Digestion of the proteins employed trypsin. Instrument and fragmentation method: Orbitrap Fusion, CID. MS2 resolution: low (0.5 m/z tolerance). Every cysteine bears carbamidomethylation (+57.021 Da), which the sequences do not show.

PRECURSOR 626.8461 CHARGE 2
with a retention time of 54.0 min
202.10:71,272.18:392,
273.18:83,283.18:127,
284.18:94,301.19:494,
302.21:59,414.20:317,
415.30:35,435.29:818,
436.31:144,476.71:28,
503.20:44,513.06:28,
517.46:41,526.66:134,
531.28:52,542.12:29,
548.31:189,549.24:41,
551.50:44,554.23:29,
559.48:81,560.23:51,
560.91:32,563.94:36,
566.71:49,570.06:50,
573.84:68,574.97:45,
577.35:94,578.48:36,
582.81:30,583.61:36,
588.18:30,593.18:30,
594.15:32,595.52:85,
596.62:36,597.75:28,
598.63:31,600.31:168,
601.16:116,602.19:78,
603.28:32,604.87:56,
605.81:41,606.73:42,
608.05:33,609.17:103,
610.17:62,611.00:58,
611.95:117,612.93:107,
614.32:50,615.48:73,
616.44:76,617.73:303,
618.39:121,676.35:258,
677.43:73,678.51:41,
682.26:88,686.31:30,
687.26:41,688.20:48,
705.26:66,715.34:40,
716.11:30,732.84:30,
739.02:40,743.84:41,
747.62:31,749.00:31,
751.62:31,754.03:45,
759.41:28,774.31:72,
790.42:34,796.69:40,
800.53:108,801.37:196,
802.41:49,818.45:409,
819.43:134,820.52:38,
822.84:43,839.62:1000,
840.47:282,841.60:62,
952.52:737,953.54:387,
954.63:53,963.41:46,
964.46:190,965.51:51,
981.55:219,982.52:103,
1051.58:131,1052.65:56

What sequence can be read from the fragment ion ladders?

Since the precursor at m/z 626.8461 has charge 2+, its neutral mass is 1251.678 Da.

Reading the y ions from the C-terminus, with water plus a proton (19.018) as the start:
y2 272.18: +253.16 = tentatively P + R, order unknown
y3 435.29: +163.11 = Y
y4 548.31: +113.02 = L/I
y5 676.35: +128.04 = K/Q
y6 839.62: +163.27 = Y
y7 952.52: +112.90 = L/I
y8 1051.58: +99.06 = V
Last y -> MH+ (whole peptide): 201.10 = tentatively N + S, order unknown

b ladder, starting at 1.007 for a proton, read from the N-terminus:
b2 202.10: +201.09 = tentatively N + S, order unknown
b3 301.19: +99.09 = V
b4 414.20: +113.01 = L/I
b5 577.35: +163.15 = Y
b7 818.45: +241.10 = tentatively K/Q + L/I, order unknown
b8 981.55: +163.10 = Y
The gap from the last b ion to the whole peptide (MH+, less water) is 253.12, which corresponds to tentatively P + R, order unknown

Sequence with mass gaps: [201.09 Da]VLY(K/Q)LY[253.16 Da]. Mass does not tell L from I, so L stands for either.

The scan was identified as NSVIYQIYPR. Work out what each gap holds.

201.09: NS, 201.075 by calculation
253.16: PR, 253.154 by calculation
Peptide mass: 1251.661 Da (calculated).

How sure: 0.99
Labelled peaks:
272.18  y2
435.29  y3
548.31  y4
676.35  y5
839.62  y6
952.52  y7
1051.58  y8
526.66  y8^2
202.10  b2
301.19  b3
414.20  b4
577.35  b5
818.45  b7
981.55  b8
531.28  y4-NH3
283.18  b3-H2O
560.23  b5-NH3
687.26  b6-H2O
800.53  b7-H2O
801.37  b7-NH3
963.41  b8-H2O
964.46  b8-NH3
617.73  precursor-H2O^2
415.30  b4 isotope
436.31  y3 isotope
549.24  y4 isotope
578.48  b5 isotope
802.41  b7-NH3 isotope
819.43  b7 isotope
840.47  y6 isotope
953.54  y7 isotope
965.51  b8-NH3 isotope
982.52  b8 isotope
1052.65  y8 isotope